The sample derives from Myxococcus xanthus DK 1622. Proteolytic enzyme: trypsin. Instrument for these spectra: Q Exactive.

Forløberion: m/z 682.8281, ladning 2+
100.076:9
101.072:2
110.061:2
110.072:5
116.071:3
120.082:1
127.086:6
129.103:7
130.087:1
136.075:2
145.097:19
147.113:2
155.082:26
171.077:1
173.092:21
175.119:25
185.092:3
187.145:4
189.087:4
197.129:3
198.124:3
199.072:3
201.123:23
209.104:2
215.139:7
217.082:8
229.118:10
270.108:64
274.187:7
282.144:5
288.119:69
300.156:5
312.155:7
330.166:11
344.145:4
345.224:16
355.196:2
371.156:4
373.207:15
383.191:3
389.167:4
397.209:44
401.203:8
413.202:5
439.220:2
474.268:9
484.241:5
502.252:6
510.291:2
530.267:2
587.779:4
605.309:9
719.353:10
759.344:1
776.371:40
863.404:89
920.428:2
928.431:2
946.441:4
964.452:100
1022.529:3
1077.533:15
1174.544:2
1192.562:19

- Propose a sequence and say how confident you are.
  ATDLTSGNMEAVR (high, 99%)

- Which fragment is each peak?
  m/z 175.119: y1
m/z 274.187: y2
m/z 345.224: y3
m/z 474.268: y4
m/z 605.309: y5
m/z 719.353: y6
m/z 776.371: y7
m/z 863.404: y8
m/z 964.452: y9
m/z 1077.533: y10
m/z 1192.562: y11
m/z 173.092: b2
m/z 288.119: b3
m/z 401.203: b4
m/z 502.252: b5
m/z 759.344: y7-NH3
m/z 946.441: y9-H2O
m/z 530.267: y10-H2O(2+)
m/z 1174.544: y11-H2O
m/z 587.779: y11-H2O(2+)
m/z 155.082: b2-H2O
m/z 270.108: b3-H2O
m/z 383.191: b4-H2O
m/z 484.241: b5-H2O
m/z 145.097: a2
m/z 373.207: a4
m/z 171.077: TS-H2O internal
m/z 187.145: LT-CO internal
m/z 189.087: TS internal
m/z 197.129: LT-H2O internal
m/z 199.072: TD-H2O internal
m/z 201.123: DL-CO internal
m/z 215.139: LT internal
m/z 217.082: TD internal
m/z 229.118: DL internal
m/z 282.144: EAV-H2O internal
m/z 300.156: EAV internal
m/z 312.155: TDL-H2O internal
m/z 330.166: TDL internal

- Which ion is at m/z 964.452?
  At m/z 964.452: y9, corresponding to the last 9 residues (TSGNMEAVR), charge 1+.